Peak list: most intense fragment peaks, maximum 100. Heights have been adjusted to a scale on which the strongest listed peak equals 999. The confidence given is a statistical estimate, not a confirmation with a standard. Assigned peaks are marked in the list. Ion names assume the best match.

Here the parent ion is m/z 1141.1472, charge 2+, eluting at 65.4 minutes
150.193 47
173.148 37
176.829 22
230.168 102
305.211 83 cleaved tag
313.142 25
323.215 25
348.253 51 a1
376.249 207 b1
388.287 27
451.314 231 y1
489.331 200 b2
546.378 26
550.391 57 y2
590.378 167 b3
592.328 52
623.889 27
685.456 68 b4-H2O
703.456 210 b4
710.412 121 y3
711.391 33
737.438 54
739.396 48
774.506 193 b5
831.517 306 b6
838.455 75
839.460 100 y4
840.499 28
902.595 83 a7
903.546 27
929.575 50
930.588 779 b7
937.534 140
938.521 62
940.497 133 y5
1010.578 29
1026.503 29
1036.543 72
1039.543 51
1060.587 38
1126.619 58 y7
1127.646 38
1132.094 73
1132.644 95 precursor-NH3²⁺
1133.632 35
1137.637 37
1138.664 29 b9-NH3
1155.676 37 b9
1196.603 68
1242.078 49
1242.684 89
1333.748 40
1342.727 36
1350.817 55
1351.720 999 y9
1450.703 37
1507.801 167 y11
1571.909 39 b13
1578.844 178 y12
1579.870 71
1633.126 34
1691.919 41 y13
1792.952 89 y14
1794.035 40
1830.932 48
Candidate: (tmtpro)-AITIAGVPQSVTEC(cam)VK(tmtpro) 99%
Modifications: a TMTpro tag on the N-terminus, carbamidomethylation on C14 and a TMTpro tag on K16
Elemental formula: C88[13C]14H175N21[15N]4O30S
Theoretical neutral mass: 2280.3008 Da
Precursor error: -9.2 ppm
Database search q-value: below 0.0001
Neutral mass: 2280.280 Da

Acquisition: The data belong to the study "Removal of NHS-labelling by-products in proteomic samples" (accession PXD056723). The study's record names Homo sapiens and Bos taurus. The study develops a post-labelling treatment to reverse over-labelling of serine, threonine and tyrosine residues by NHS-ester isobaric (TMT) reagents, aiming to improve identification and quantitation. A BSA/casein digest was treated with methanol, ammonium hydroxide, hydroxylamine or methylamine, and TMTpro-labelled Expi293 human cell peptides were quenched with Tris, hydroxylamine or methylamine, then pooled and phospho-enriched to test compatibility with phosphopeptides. The sample: strain: Expi293; material: cell line tryptic peptides; treatment: Tris quench. The proteins underwent trypsin digestion. Precursors were fragmented using HCD; instrument: Orbitrap Ascend.